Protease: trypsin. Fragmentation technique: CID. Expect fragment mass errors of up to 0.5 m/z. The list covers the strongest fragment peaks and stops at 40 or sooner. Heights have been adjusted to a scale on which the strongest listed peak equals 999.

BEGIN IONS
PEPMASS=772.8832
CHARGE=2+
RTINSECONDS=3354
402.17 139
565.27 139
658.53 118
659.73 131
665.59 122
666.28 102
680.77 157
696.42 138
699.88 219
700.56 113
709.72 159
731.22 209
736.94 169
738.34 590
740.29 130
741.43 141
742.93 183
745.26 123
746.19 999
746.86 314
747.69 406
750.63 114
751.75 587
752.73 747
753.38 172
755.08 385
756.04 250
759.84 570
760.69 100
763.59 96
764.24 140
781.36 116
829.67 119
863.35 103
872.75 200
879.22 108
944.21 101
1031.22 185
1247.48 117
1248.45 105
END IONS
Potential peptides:
#1 LAISESYDTYINR, very strong, 99%
Mods: none
Formula: C68H105N17O24
Calculated mass: 1543.7518 Da
Bonds covered: 8 of 12
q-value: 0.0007
Observed mass: 1543.752 Da
Stretches of unproven order: L1-A2, S4-E5, I11-R13
Ions assigned: 402.17: y3, 565.27: y4, 666.28: y5, 680.77: y11++, 746.19: b7-H2O, 781.36: y6, 879.22: b8, 944.21: y7, 1031.22: y8, 1247.48: y10, 1248.45: y10 isotope